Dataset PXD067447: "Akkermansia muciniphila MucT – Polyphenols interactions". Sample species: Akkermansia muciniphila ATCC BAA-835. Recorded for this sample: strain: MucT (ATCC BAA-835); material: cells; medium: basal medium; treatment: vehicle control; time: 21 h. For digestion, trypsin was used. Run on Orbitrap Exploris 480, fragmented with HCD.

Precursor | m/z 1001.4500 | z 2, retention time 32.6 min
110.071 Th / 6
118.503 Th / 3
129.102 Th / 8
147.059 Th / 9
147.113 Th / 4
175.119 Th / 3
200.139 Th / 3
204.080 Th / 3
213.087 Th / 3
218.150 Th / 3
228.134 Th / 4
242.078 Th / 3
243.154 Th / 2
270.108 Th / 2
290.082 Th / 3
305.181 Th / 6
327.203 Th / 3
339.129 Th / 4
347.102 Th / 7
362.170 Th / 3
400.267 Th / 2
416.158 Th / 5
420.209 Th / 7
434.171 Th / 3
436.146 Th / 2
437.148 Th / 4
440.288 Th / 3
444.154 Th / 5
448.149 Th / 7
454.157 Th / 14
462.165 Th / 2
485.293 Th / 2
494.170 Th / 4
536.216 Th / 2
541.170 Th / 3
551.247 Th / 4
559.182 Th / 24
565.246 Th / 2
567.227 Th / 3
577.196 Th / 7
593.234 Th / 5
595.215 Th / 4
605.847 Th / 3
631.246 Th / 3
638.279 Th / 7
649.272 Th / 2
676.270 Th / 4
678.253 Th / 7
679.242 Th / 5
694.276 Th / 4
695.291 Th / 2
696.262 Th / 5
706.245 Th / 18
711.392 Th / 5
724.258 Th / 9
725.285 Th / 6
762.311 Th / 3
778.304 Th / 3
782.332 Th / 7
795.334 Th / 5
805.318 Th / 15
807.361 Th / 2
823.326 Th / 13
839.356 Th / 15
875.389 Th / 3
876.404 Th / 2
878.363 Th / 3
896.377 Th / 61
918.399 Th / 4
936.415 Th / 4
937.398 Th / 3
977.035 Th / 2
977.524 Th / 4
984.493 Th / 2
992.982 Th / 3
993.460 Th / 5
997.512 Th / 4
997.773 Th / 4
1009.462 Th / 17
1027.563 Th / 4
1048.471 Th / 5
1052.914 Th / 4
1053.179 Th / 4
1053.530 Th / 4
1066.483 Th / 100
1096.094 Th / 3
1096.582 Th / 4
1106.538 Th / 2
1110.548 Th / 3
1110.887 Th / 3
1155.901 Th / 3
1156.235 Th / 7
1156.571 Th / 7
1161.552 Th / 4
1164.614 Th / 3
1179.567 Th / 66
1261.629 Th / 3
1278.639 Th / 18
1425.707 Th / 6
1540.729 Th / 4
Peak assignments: 129.102 y(1)-H2O | 147.113 y(1) | 200.139 y(2)-H2O | 213.087 b(2)-H2O | 218.150 y(2) | 228.134 int GLG | 270.108 b(3)-H2O | 290.082 int C(pam)D | 305.181 y(3) | 347.102 int GC(pam)D | 362.170 int DFV | 420.209 y(4) | 434.171 a(4) | 437.148 int C(pam)DF | 444.154 b(4)-H2O | 448.149 int TGC(pam)D | 462.165 b(4) | 494.170 int GC(pam)DF | 536.216 int C(pam)DFV | 551.247 y(5) | 559.182 b(5)-H2O | 577.196 b(5) | 638.279 y(6) | 696.262 a(6) | 706.245 b(6)-H2O | 724.258 b(6) | 782.332 y(8) | 795.334 a(7) | 805.318 b(7)-H2O | 823.326 b(7) | 839.356 y(9) | 878.363 y(10)-H2O | 896.377 y(10) | 918.399 b(8)-H2O | 936.415 b(8) | 1009.462 y(11) | 1048.471 y(12)-H2O | 1066.483 y(12) | 1161.552 y(13)-H2O | 1179.567 y(13) | 1278.639 y(14) | 1425.707 y(15) | 1540.729 y(16)
Peptide: ETGC(pam)DFVIGLGGGSSMDSAK [0.75]